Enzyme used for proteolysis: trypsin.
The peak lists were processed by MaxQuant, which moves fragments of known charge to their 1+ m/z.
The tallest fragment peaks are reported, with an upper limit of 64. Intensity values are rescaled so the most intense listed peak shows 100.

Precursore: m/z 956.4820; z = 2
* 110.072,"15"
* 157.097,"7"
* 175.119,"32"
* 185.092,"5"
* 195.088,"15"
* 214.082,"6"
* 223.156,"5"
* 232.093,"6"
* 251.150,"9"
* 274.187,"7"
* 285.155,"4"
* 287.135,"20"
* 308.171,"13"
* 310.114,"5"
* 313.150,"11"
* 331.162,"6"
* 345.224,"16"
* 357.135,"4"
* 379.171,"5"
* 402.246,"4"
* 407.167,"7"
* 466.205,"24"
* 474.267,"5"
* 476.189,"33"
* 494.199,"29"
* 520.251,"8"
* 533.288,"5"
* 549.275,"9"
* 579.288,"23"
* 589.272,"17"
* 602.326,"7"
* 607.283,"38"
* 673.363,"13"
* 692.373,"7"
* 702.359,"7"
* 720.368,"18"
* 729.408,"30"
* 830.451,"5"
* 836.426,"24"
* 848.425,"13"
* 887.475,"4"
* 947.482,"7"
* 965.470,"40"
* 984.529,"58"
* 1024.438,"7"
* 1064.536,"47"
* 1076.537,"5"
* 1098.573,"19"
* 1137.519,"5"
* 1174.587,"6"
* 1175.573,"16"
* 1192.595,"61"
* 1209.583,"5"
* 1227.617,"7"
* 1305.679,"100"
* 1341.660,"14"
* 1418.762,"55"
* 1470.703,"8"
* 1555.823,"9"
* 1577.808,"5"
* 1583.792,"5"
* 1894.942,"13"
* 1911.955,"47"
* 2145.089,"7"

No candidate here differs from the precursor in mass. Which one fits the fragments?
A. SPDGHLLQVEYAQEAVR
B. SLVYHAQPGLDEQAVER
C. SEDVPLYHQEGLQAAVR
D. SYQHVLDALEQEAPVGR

SPDGHLLQVEYAQEAVR, listed as A. Matched b and y ions per candidate: 19 for A, 3 for B, 3 for C and 1 for D.

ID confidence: 99%
Fragment annotation: 110.072 imm H; 157.097 a2; 175.119 y1; 185.092 b2; 195.088 internal-GH; 223.156 internal-HL-CO; 251.150 internal-HL; 274.187 y2; 308.171 internal-GHL; 310.114 internal-DGH; 345.224 y3; 407.167 internal-PDGH; 466.205 a5; 474.267 y4; 476.189 b5-H2O; 494.199 b5; 520.251 internal-PDGHL; 579.288 a6; 589.272 b6-H2O; 602.326 y5; 607.283 b6; 673.363 y6; 692.373 a7; 702.359 b7-H2O; 720.368 b7; 836.426 y7; 848.425 b8; 965.470 y8; 1064.536 y9; 1076.537 b10; 1174.587 y10-H2O; 1175.573 y10-NH3; 1192.595 y10; 1305.679 y11; 1418.762 y12; 1555.823 y13; 1911.955 precursor